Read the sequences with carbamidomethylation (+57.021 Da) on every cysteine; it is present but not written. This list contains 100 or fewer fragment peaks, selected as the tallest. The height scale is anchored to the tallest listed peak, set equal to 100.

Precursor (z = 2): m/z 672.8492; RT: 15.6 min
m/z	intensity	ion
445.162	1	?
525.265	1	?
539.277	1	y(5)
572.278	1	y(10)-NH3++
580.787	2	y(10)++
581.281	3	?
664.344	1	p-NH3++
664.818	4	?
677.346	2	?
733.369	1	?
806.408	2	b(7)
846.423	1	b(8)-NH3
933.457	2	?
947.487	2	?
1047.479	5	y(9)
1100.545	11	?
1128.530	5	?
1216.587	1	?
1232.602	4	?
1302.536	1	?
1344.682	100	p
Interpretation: LAIDQQHGFSTK (0.75); anything else (0.25)

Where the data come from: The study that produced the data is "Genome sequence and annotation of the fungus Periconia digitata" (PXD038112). Sample origin: Periconia digitata. Sample conditions: strain: Y3 (CNCM I-4278); material: mycelium. Peptides were produced with trypsin as the protease. Instrument used: timsTOF Pro.